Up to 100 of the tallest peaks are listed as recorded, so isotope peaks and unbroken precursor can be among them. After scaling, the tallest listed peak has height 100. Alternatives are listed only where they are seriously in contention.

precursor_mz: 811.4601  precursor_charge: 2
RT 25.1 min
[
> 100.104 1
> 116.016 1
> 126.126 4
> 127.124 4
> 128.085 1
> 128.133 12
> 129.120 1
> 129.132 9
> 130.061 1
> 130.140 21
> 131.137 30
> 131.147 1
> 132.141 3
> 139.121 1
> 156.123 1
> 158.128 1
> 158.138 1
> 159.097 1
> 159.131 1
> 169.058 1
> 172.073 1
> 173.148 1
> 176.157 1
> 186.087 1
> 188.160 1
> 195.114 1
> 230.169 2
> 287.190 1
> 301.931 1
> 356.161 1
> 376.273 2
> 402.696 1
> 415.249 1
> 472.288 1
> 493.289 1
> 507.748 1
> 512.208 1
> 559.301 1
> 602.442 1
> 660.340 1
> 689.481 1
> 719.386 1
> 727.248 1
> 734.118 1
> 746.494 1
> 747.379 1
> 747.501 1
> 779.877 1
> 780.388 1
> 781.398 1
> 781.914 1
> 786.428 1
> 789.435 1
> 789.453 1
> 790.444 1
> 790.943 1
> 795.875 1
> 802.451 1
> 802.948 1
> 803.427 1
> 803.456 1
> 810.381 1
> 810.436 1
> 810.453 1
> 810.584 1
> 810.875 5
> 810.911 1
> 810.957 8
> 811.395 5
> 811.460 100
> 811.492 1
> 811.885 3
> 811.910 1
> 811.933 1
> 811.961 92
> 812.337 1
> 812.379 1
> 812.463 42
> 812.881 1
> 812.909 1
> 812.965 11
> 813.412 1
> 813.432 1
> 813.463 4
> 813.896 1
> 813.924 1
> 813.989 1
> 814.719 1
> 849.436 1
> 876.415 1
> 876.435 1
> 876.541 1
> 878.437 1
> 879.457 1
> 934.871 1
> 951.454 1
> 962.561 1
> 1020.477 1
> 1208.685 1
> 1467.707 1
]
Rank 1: (tmt)-GQGSTSEGSLLK(tmt), probability 99%
Mods: a TMT 6/10/11-plex tag on the N-terminus and a TMT 6/10/11-plex tag on K12
Monoisotopic mass: 1620.9088 Da
Precursor mass error: -2.0 ppm
Bonds covered: 9 of 11
Measured neutral mass: 1620.906 Da
Residues whose order the peaks leave open: G3-S4
Explained peaks:
y1	376.27
y3	602.44
y4	689.48
y5	746.49
y7	962.56
b1	287.19
b2	415.25
b4	559.30
b6	747.38
b7	876.42
b9	1020.48
a6	719.39
p-H2O++	802.45
p-NH3++	802.95
p++	811.46
whole tag	230.17
reporter ion	126.13
reporter ion	127.12
reporter ion	128.13
reporter ion	129.13
reporter ion	130.14
reporter ion	131.14
reporter ion	131.15
reporter ion M+1	132.14
y5 M+1	747.50
p-NH3++ M+1	803.46

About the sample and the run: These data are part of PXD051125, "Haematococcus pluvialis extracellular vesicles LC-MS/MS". The study profiles the proteins of extracellular vesicles isolated from the culture medium of the microalga Haematococcus pluvialis at three growth stages (green vegetative motile, green nonmotile, red nonmotile cyst), grown under high light and sodium acetate stress. Two biological replicates per stage were TMT-labelled, pooled, and fractionated by HPLC before LC-MS/MS. Conditions of this sample: organism: Haematococcus pluvialis; material: extracellular vesicles from culture medium; treatment: high light (350 µmol/m2/s) and sodium acetate (45 mM) stress; extract: exosome protein extraction kit, tryptic peptides; method: TMT labelling, HPLC fractionation, LC-MS/MS. Proteolysis was carried out with trypsin.